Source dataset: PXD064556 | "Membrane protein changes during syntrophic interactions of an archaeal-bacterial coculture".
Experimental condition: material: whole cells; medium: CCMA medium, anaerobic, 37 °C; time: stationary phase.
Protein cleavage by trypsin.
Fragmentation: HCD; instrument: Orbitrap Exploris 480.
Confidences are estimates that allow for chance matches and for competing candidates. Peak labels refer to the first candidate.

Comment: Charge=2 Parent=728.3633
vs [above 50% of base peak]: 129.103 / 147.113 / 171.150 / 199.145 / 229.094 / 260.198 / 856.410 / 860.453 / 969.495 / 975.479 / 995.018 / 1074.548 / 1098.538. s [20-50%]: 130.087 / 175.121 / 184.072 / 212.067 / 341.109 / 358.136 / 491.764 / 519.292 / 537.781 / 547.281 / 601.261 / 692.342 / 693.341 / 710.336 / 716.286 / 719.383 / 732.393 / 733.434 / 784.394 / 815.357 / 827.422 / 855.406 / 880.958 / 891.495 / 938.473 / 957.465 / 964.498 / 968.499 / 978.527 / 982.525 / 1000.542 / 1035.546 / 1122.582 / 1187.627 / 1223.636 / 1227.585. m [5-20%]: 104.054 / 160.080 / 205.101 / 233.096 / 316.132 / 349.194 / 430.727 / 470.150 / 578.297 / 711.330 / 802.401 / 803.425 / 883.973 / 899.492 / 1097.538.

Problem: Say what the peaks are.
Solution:
Imm-M 104.054
y1 175.121
a2 205.101
b2 233.096
b3-H2O 316.132
y5 519.292
y7 733.434
y9 891.495
y10 978.527
y11 1035.546
y12 1122.582
y13 1223.636

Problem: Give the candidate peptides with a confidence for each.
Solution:
1) MTTSGSGTTLSGSLR, 0.99
Further peaks fit a co-eluting peptide: NNEELYNTQMAK [z=2] - y1 147.113, b2 229.094, y3 349.194, b3 358.136, y5 578.297, y6 692.342, y7 855.406, y8 968.499, y9 1097.538